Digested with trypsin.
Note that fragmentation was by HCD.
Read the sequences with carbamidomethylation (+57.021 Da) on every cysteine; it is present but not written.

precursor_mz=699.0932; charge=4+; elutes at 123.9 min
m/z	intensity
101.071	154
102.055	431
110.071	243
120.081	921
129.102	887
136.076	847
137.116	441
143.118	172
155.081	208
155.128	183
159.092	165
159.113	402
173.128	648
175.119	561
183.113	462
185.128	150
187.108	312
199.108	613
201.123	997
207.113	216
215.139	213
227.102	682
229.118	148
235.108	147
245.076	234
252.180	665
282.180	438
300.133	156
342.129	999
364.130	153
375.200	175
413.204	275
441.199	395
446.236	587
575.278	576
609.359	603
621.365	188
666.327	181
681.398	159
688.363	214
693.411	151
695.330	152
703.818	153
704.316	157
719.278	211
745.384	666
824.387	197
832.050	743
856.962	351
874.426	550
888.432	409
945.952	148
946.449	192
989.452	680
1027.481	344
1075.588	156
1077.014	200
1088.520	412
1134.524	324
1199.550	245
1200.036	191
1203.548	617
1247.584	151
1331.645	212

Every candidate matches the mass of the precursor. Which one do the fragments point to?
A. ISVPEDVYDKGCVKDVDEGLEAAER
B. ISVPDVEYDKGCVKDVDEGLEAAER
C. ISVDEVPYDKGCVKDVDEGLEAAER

A: ISVPEDVYDKGCVKDVDEGLEAAER.

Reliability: near certain
Assigned peaks: 102.055 is immonium E | 136.076 is immonium Y | 159.113 is int. SV-CO | 173.128 is a2 | 175.119 is y1 | 183.113 is b2-H2O | 187.108 is int. SV | 199.108 is int. PE-CO | 201.123 is b2 | 227.102 is int. PE | 245.076 is int. ED | 282.180 is b3-H2O | 342.129 is int. PED | 375.200 is y3 | 413.204 is int. SVPE | 441.199 is int. VPED | 446.236 is y4 | 575.278 is y5 | 666.327 is y12++ | 688.363 is y6 | 745.384 is y7 | 824.387 is y15++ | 832.050 is y22+++ | 874.426 is y8 | 888.432 is y16++ | 945.952 is y17++ | 946.449 is y17++ iso1 | 989.452 is y9 | 1027.481 is y18++ | 1077.014 is y19++ | 1088.520 is y10 | 1134.524 is y20++ | 1203.548 is y11 | 1247.584 is y22++ | 1331.645 is y12